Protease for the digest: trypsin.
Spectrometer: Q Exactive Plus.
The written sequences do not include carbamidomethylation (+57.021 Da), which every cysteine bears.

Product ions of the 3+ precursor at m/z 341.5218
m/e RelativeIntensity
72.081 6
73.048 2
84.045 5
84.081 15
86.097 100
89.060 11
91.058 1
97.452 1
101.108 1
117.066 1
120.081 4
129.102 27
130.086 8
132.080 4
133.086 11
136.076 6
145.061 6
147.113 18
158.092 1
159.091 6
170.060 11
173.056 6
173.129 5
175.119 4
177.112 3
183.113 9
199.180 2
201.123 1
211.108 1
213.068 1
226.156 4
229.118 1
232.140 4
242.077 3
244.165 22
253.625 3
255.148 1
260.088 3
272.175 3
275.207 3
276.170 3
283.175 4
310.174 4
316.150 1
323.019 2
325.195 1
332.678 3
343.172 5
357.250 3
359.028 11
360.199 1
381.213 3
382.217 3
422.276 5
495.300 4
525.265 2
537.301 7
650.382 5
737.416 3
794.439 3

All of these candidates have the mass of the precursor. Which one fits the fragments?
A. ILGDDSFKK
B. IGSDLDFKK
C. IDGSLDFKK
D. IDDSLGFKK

Answer: C
Matched fragment ions of the b and y series: 3 for A, 5 for B, 8 for C and 5 for D.

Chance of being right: 0.99
Annotation: 84.081 imm. K-NH3, 86.097 imm. L/I, 101.108 imm. K, 117.066 internal GS-CO, 120.081 imm. F, 129.102 y1-H2O, 130.086 y1-NH3, 145.061 internal GS, 147.113 y1, 173.056 internal DG, 201.123 a2, 211.108 b2-H2O, 229.118 b2, 242.077 internal DGS-H2O, 260.088 internal DGS, 275.207 y2, 276.170 internal FK, 316.150 internal SLD, 422.276 y3, 537.301 y4, 650.382 y5, 737.416 y6, 794.439 y7